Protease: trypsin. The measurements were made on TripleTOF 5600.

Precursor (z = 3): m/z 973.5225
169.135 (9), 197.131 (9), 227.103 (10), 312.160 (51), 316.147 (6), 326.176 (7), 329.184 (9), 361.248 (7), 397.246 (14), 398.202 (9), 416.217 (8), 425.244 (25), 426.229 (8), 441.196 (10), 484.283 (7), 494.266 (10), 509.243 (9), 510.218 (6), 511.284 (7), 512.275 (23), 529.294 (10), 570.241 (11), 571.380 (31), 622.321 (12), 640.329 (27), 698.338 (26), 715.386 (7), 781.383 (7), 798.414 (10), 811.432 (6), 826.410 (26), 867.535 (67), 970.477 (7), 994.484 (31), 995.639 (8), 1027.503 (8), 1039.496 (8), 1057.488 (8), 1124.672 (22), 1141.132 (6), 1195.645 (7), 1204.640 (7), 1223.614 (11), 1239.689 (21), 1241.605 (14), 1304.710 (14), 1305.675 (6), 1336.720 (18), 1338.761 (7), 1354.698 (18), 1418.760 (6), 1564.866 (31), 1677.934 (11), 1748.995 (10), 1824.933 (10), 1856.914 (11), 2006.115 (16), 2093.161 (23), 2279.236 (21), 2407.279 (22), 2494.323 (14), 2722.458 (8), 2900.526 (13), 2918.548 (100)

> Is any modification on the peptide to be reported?
Modifications to report: none.

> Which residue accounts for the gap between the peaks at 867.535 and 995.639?
Measured gap 128.104 versus residue mass 128.095: a match to lysine (K).

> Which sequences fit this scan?
* PVDLSQWSGSLALPEVDEKPAQPLTIK, 99%

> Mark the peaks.
- precursor, 2918.548
- y8, 867.535
- b3, 312.160
- y5, 571.380
- y14, 1564.866
- b6, 640.329
- b7, 826.410
- internal-PEVDEK, 698.338
- b4, 425.244
- y20, 2093.161
- b5, 512.275
- y10, 1124.672
- y22, 2407.279
- y11, 1239.689
- y21, 2279.236
- b13, 1354.698
- y19, 2006.115
- y23, 2494.323
- a4, 397.246
- b12, 1241.605
- b6-H2O, 622.321
- y15, 1677.934
- b12-H2O, 1223.614
- internal-PEVDE, 570.241
- b5-H2O, 494.266
- internal-PEVD, 441.196
- internal-PE, 227.103
- y16, 1748.995
- a7, 798.414
- a2, 169.135
- b2, 197.131
- internal-LSQ, 329.184
- b10, 1057.488
- y25, 2722.458
- b10-H2O, 1039.496
- y9, 995.639
- y22-NH3²⁺, 1195.645
- y12, 1338.761
- y3, 361.248
- b9, 970.477

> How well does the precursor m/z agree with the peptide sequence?
Error +0.7 ppm vs. calculated m/z 973.5218.

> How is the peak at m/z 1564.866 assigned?
Assignment for m/z 1564.866: y14, i.e. the last 14 residues (PEVDEKPAQPLTIK), charge 1+.

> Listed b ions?
b2, b3, b4, b5, b6, b7, b9, b10, b12 and b13.